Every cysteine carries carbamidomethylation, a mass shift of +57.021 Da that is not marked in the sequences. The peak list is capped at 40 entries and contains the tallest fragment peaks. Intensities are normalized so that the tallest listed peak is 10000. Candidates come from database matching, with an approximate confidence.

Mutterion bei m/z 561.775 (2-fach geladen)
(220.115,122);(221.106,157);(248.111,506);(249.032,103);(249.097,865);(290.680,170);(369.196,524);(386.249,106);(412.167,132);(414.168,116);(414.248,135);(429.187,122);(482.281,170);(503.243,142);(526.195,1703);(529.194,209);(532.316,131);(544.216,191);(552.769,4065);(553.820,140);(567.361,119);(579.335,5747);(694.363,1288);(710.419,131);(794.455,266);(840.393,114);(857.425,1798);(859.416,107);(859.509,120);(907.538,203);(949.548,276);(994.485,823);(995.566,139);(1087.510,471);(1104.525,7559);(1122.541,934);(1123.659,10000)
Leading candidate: QHYDPLHGR - confident, 99%
Modified residues: none; Calculated mass: 1121.5366 Da; Bond coverage: 6 of 8; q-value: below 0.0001; Precursor neutral mass: 1121.535 Da
Explained peaks:
(220.115,122) unassigned;(221.106,157) unassigned;(248.111,506) b_2-H2O;(249.032,103) unassigned;(249.097,865) b_2-NH3;(290.680,170) unassigned;(369.196,524) y_3;(386.249,106) unassigned;(412.167,132) unassigned;(414.168,116) unassigned;(414.248,135) unassigned;(429.187,122) b_3;(482.281,170) y_4;(503.243,142) unassigned;(526.195,1703) unassigned;(529.194,209) unassigned;(532.316,131) unassigned;(544.216,191) b_4;(552.769,4065) p-H2O 2+;(553.820,140) unassigned;(567.361,119) unassigned;(579.335,5747) y_5;(694.363,1288) y_6;(710.419,131) unassigned;(794.455,266) unassigned;(840.393,114) y_7-NH3;(857.425,1798) y_7;(859.416,107) unassigned;(859.509,120) unassigned;(907.538,203) unassigned;(949.548,276) unassigned;(994.485,823) y_8;(995.566,139) unassigned;(1087.510,471) unassigned;(1104.525,7559) unassigned;(1122.541,934) p;(1123.659,10000) unassigned
Likely interfering peptide: KREPPVLER/2 at m/z 562.33, with 414.248 [b_3] | 710.419 [y_6] | 949.548 [b_8] | 995.566 [y_8]

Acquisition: The sample derives from Caulobacter vibrioides NA1000. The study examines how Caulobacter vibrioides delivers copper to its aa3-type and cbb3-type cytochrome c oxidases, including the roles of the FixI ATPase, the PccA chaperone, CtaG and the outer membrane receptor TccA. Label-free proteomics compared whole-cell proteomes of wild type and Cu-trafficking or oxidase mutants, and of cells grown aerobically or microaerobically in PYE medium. Experimental condition: strain: NA1000; material: whole cells. Protease for the digest: trypsin. Spectrometer: timsTOF Pro.